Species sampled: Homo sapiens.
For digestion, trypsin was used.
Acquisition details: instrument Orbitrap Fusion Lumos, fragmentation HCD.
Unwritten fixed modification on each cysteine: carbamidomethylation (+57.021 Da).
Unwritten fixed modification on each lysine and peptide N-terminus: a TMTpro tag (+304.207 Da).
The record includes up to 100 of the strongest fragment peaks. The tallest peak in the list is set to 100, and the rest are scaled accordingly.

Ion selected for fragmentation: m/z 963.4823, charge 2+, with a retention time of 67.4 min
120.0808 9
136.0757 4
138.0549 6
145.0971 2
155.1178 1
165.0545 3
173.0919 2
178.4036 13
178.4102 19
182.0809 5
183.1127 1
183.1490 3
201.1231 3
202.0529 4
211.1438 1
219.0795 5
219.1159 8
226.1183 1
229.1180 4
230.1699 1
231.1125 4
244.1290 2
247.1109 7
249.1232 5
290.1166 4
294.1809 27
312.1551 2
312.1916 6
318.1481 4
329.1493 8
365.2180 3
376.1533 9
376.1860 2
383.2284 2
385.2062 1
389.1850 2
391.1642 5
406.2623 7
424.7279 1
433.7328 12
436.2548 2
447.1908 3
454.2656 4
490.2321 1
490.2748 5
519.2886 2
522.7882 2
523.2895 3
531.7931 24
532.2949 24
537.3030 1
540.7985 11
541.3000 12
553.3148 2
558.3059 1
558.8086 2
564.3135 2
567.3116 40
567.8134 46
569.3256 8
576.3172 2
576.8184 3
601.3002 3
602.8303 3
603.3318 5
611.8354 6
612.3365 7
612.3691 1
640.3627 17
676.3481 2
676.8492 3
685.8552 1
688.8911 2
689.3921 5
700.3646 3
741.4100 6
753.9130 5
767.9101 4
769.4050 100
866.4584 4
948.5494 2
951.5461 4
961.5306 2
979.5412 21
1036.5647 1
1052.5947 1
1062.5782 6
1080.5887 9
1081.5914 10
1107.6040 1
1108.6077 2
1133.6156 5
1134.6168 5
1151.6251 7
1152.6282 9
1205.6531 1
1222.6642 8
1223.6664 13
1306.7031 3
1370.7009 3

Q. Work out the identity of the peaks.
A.
mz,ion
182.0809,y(1) +Y
329.1493,y(2) +F
406.2623,b(1) +T
569.3256,b(2) +Y
640.3627,b(3) +A
769.4050,b(4) +E
866.4584,b(5) +P
979.5412,b(6) +L
1080.5887,b(7) +T
1151.6251,b(8) +A
1222.6642,b(9) +A
961.5306,b(6)-H2O
1062.5782,b(7)-H2O
1133.6156,b(8)-H2O
612.3691,a(3)
741.4100,a(4)
951.5461,a(6)
1052.5947,a(7)
226.1183,int TAA-H2O
244.1290,int TAA
290.1166,int AAM(+15.99)
294.1809,int PLT-H2O
312.1916,int PLT
318.1481,int AM(+15.99)V
376.1533,int M(+15.99)VE
376.1860,int VEF
383.2284,int PLTA
389.1850,int AAM(+15.99)V
391.1642,int TAAM(+15.99)
447.1908,int AM(+15.99)VE
454.2656,int PLTAA
601.3002,int PLTAAM(+15.99)
120.0808,imm. F
136.0757,imm. Y
1081.5914,b(7) iso1
1134.6168,b(8)-H2O iso1
1152.6282,b(8) iso1

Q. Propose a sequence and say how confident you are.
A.
1. TYAEPLTAAM(+15.99)VEFY [99%]

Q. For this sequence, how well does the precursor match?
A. The calculated m/z is 963.4799, so the error is +2.5 ppm.

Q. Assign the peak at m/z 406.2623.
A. m/z 406.2623 = b(1); the first residue (T), charge 1+.

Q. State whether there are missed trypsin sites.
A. Missed sites: 0.